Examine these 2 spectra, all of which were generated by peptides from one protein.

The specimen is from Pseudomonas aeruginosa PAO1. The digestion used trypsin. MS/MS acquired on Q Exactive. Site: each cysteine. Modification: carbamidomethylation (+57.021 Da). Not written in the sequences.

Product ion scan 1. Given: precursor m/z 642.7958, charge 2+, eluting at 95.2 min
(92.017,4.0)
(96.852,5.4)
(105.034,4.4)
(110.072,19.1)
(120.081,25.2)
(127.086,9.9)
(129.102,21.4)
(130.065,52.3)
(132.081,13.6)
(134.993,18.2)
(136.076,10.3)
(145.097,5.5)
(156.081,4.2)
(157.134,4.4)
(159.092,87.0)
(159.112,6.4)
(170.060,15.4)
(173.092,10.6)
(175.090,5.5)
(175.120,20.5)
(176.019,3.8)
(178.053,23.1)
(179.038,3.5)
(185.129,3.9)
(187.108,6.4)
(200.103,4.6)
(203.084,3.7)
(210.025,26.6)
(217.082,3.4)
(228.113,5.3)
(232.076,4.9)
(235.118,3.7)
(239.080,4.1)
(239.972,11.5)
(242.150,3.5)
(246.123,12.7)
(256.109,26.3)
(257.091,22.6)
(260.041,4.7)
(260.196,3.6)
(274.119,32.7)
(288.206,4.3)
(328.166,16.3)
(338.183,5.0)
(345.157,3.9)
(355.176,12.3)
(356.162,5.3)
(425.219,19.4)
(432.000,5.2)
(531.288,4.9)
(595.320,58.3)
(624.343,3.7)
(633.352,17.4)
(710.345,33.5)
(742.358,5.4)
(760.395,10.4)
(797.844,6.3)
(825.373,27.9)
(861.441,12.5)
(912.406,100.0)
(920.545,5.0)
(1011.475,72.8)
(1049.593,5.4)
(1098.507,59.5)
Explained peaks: y1 +R at 175.120, y2 +Y at 338.183, y3 +S at 425.219, y5 +GL at 595.320, y6 +D at 710.345, y7 +D at 825.373, y8 +S at 912.406, y9 +V at 1011.475, y10 +S at 1098.507, b2 +WS at 274.119, b2-H2O at 256.109, b3-H2O at 355.176, a2 at 246.123, internal-SV-CO at 159.112, internal-SV at 187.108, immonium Y at 136.076, immonium W at 159.092
Likeliest peptide: WSVSDDGLSYR, 99%

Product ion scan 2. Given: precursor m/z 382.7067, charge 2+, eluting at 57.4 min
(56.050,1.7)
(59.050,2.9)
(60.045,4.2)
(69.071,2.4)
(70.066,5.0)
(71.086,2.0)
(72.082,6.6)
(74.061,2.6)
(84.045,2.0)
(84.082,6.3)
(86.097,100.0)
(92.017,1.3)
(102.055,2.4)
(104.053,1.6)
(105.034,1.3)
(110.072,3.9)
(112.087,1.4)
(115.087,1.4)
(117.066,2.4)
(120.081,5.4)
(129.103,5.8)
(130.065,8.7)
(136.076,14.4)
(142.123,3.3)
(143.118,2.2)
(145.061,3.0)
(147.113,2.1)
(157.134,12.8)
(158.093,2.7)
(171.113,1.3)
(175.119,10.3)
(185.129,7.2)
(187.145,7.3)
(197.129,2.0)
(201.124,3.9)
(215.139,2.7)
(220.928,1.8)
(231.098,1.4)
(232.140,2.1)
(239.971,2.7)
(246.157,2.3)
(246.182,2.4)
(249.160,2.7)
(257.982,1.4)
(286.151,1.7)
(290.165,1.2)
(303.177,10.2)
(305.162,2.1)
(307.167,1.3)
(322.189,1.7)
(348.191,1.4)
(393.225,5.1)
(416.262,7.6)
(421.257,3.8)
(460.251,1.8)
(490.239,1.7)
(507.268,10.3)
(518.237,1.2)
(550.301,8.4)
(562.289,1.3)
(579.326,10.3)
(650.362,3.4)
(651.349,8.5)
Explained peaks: y1 +R at 175.119, y2 +A at 246.157, y3 +F at 393.225, y4 +N at 507.268, b2 +SG at 145.061, y1-NH3 at 158.093, y4-NH3 at 490.239, a1 at 60.045, a2 at 117.066, internal-GL-CO at 143.118, internal-GL at 171.113, immonium L/I at 86.097, immonium R-NH3 at 112.087, immonium F at 120.081
Likeliest peptide: SGLNFAR, 98%
Apparently also in the isolation window: LAYLAGR (2+, m/z 382.23): b2 at 185.129, y2 at 232.140, y3 at 303.177, b3 at 348.191, y4 at 416.262, y5 at 579.326, y6 at 650.362

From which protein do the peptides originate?
Probable di/tripeptide-binding protein 5 (dppA5, A0A0H2ZI72).

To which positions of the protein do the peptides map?
WSVSDDGLSYR (75-85), SGLNFAR (445-451).

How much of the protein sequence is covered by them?
18 out of 526 residues (3%).